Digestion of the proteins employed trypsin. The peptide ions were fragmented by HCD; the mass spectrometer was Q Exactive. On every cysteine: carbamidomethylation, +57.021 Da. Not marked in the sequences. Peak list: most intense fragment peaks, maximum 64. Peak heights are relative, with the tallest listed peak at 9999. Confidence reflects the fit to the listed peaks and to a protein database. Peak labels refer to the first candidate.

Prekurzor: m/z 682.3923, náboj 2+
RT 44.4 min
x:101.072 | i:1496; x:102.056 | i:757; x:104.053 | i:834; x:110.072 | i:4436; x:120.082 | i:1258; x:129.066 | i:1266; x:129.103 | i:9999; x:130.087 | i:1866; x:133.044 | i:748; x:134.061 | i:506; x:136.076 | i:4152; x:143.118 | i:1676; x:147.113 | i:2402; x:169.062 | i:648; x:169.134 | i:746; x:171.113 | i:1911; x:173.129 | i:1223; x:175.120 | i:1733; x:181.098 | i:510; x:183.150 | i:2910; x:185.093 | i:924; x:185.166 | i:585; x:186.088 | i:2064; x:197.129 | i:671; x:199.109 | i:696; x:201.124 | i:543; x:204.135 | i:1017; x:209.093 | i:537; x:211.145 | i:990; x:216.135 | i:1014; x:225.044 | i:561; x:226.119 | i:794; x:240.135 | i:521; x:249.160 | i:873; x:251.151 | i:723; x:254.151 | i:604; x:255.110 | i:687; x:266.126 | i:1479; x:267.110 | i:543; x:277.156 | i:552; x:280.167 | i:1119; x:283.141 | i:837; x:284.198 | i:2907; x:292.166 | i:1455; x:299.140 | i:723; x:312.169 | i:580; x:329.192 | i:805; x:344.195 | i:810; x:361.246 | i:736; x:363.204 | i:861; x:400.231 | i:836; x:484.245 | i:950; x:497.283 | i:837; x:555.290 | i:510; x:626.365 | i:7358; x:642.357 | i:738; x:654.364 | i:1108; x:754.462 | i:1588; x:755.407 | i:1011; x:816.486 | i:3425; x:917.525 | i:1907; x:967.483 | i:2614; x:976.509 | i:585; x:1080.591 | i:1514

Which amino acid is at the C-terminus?
Arginine (R)

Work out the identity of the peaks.
y(1) +R 175.120, y(3) +PG 329.192, y(6) +PVT 626.365, y(7) +K 754.462, y(8) +Y 917.525, y(9) +Y 1080.591, b(2) +GI 171.113, b(3) +I 284.198, y(3)-NH3 312.169, a(2) 143.118, imm. Y 136.076

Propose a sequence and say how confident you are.
GIIYYKPVTPGR
Conf.: 99%
Other possibilities: nothing close

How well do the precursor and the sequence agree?
The m/z calculates to 682.3903, so the error is +3.0 ppm.

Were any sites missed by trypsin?
No, none.

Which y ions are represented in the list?
y1, y3, y6, y7, y8 and y9.

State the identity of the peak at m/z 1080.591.
That's y(9) at m/z 1080.591, in other words the last 9 residues (YYKPVTPGR), charge 1+.